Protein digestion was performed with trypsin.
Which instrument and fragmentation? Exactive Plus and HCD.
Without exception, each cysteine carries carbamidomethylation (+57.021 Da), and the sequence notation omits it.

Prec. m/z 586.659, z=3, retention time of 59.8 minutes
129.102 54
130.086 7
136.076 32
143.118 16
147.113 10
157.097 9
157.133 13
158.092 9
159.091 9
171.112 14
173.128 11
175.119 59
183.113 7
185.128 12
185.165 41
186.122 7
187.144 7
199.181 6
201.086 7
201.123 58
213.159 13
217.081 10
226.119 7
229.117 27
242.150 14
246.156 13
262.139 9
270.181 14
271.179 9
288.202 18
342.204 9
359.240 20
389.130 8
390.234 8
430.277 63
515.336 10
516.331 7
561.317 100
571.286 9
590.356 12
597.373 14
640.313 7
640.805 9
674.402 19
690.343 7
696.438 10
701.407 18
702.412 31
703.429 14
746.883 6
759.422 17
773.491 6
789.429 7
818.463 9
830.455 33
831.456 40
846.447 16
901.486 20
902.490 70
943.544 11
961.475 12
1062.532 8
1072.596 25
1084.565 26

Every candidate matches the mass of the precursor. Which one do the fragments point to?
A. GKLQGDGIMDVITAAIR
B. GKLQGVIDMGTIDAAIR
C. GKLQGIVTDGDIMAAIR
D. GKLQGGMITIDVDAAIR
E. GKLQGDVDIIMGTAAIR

GKLQGIVTDGDIMAAIR, option C.

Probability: 0.99
Assignments: y1+ at 175.119; y2+ at 288.202; y3+ at 359.240; y4+ at 430.277; y5+ at 561.317; y6+ at 674.402; y7+ at 789.429; y8+ at 846.447; y9+ at 961.475; y10+ at 1062.532; b2+ at 186.122; b6+ at 597.373; b7+ at 696.438; b11+ at 1084.565; y1-NH3+ at 158.092; y2-NH3+ at 271.179; internal GIV at 270.181; internal TDGD at 389.130